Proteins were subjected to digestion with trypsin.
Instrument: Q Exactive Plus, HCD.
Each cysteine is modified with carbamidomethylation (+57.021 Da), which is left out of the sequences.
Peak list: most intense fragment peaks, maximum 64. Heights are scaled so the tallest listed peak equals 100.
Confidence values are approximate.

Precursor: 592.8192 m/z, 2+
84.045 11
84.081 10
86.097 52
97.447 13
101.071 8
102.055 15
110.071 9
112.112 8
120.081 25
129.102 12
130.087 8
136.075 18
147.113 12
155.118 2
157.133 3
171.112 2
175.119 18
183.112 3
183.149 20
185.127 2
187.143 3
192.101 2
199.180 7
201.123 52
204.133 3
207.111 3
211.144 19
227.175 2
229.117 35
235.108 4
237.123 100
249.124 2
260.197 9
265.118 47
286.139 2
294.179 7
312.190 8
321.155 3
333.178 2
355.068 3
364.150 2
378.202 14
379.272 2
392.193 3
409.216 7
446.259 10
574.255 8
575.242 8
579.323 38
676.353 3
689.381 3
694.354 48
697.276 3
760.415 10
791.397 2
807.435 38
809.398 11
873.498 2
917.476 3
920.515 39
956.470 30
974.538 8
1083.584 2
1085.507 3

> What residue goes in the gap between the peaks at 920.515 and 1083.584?
The interval measures 163.069 and matches tyrosine (Y), residue mass 163.063.

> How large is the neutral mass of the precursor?
With 1.00728 as the proton mass, (m/z − 1.00728) × 2 = 1183.624 Da.

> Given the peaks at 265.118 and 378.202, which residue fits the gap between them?
Observed 113.084, residue mass 113.084, matched to leucine or isoleucine (L/I).

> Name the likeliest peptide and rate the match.
1. TYLLDGIAYR (prob. 0.99)

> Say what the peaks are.
237.123: a2 | 201.123: internal LD-CO | 86.097: immonium L/I | 694.354: y6 | 265.118: b2 | 920.515: y8 | 807.435: y7 | 579.323: y5 | 229.117: internal LD | 136.075: immonium Y | 175.119: y1 | 378.202: b3 | 199.180: internal LL-CO | 409.216: y3 | 235.108: internal AY | 321.155: y2-NH3 | 157.133: internal IA-CO | 207.111: internal AY-CO | 392.193: y3-NH3 | 1083.584: y9 | 185.127: internal IA | 286.139: internal LDG | 171.112: internal GI | 227.175: internal LL

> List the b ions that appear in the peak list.
b2 and b3.

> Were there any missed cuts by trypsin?
Count: 0.

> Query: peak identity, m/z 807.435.
That's y7 at m/z 807.435, in other words the last 7 residues (LDGIAYR), charge 1+.

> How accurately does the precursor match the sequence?
Error +0.1 ppm vs. calculated m/z 592.8191.